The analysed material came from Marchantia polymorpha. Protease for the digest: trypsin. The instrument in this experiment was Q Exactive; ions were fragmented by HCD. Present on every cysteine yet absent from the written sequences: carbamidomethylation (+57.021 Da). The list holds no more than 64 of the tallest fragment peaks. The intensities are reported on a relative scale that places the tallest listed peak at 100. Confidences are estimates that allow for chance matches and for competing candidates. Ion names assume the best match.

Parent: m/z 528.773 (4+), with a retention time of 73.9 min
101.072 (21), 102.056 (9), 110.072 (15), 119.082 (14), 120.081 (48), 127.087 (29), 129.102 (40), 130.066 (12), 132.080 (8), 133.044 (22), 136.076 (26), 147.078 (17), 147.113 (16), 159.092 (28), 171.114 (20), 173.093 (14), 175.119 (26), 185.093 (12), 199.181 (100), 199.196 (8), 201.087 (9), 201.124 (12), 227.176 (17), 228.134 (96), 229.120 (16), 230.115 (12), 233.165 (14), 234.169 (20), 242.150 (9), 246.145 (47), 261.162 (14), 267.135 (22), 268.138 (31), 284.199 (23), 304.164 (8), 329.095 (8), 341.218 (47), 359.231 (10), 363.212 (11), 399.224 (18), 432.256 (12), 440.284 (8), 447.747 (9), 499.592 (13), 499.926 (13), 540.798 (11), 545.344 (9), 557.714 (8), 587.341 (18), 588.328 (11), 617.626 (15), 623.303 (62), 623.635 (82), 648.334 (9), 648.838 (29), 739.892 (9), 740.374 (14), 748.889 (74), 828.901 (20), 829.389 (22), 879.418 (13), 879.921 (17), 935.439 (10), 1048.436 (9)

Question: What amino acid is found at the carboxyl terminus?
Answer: Arginine, symbol R.

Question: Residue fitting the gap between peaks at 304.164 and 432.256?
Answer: Gap of 128.092 observed, consistent with residue mass 128.095 for lysine (K).

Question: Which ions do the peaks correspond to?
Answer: 199.181 [a2] | 748.889 [y11²⁺] | 120.081 [imm(F)] | 159.092 [imm(W)] | 136.076 [imm(Y)] | 175.119 [y1] | 133.044 [imm(C(cam))] | 101.072 [imm(Q)] | 828.901 [y12²⁺] | 879.921 [y13²⁺ M+1] | 227.176 [b2] | 740.374 [y11-NH3²⁺] | 499.926 [y11³⁺ M+1] | 499.592 [y11³⁺] | 879.418 [y13²⁺] | 432.256 [y3] | 739.892 [y11-H2O²⁺] | 102.056 [imm(E)] | 648.334 [y9-NH3²⁺] | 545.344 [y4] | 447.747 [y6²⁺] | 304.164 [y2]

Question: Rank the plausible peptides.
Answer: LIQTCPSFRDYWLKER
Est. probability: 99%
Other candidates: none close